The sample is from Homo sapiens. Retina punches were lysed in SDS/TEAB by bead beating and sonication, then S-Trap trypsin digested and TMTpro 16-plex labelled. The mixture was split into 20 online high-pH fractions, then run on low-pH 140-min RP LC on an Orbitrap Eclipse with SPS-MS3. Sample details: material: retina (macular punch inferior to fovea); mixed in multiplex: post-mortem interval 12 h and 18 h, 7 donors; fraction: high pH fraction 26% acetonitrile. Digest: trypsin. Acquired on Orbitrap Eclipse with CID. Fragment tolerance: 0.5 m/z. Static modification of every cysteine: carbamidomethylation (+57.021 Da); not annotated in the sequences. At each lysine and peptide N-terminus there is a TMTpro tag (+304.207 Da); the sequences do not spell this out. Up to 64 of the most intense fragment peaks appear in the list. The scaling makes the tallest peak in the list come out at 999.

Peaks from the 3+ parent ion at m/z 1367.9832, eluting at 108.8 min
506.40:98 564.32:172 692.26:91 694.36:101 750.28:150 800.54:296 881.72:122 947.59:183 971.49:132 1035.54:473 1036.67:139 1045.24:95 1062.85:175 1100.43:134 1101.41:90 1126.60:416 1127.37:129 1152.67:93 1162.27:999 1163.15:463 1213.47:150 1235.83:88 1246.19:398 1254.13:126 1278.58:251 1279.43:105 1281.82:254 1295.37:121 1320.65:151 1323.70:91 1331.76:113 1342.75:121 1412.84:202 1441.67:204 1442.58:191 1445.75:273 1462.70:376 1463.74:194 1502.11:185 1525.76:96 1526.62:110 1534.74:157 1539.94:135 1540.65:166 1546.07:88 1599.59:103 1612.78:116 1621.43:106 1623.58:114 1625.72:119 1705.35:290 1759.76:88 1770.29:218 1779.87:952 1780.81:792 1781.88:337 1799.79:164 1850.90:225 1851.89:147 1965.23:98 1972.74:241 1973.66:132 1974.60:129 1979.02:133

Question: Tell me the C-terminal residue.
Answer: The residue is arginine (R).

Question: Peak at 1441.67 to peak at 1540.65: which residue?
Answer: Observed 98.98, residue mass 99.07, matched to valine (V).

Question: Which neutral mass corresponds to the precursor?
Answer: It is 4100.928 Da, since (m/z − 1.00728) × 3 gives that value.

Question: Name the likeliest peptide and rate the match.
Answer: GSDWLGDQDAIHYMTEQAPAAVVELENYGMPFSR, almost certain, 99%

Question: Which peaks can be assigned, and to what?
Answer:
- y4, 506.40
- y6, 694.36
- y8, 971.49
- y9, 1100.43
- y10, 1213.47
- y11, 1342.75
- y12, 1441.67
- y13, 1540.65
- y16, 1779.87
- y17, 1850.90
- y18, 1979.02
- y23^2, 1320.65
- y25^2, 1412.84
- y31^2, 1770.29
- b3, 564.32
- b4, 750.28
- b7, 1035.54
- b9, 1278.58
- b11, 1462.70
- b12^2, 800.54
- b14^2, 947.59
- b17^2, 1126.60
- b18^2, 1162.27
- b20^2, 1246.19
- b21^2, 1281.82
- b25^2, 1502.11
- b27^2, 1623.58
- b7 13C, 1036.67
- y9 13C, 1101.41
- b9 13C, 1279.43
- y12 13C, 1442.58
- b11 13C, 1463.74
- y16 13C, 1780.81
- y17 13C, 1851.89

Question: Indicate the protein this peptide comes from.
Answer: Succinate dehydrogenase [ubiquinone] flavoprotein subunit, mitochondrial (SDHA, P31040), residues 129 to 162.

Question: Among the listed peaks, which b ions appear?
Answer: b3, b4, b7, b9, b11, b12, b14, b17, b18, b20, b21, b25 and b27.

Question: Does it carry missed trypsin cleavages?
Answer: It has none.

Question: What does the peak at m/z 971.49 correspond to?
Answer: The ion y8 gives the peak at m/z 971.49; it corresponds to the last 8 residues (NYGMPFSR), charge 1+.